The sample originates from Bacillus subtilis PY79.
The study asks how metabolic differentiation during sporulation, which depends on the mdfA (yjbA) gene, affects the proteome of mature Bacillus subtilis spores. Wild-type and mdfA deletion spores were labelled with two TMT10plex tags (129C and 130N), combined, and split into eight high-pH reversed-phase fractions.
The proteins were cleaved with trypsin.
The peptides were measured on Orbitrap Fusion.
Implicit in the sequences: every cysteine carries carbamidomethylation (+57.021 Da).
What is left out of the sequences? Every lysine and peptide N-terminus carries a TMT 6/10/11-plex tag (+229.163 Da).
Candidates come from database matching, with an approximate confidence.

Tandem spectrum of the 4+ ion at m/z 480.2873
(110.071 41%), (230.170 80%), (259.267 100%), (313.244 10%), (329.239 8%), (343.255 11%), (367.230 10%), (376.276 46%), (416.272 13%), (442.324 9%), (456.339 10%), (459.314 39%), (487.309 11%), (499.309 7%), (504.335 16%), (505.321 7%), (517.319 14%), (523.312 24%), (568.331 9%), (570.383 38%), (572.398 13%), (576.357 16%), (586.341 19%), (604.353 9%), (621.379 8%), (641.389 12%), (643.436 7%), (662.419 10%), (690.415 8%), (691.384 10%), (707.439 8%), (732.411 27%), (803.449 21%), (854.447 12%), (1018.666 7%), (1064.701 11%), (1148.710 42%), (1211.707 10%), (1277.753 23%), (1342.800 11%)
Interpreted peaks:
376.276	y1
504.335	y2
641.389	y3
329.239	b1
442.324	b2
1148.710	b6
1277.753	b7
487.309	y2-NH3
110.071	H immonium
230.170	cleaved tag
Best hit: VLYAKDEHQK
Probability: 99%
Mods: only the fixed ones
Calculated mass: 1917.1292 Da
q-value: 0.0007
Protein: D-alanyl-D-alanine carboxypeptidase DacB (dacB, P35150)
Residues: 46-55
Protein's organism: Bacillus subtilis
Observed mass: 1917.120 Da
Likely co-fragmented peptide: SVTSQAIM[Oxidation]K, charge 3, m/z 480.28; its peaks: b2 416.272, b3 517.319, y2 523.312, b4 604.353, b5 732.411, b6 803.449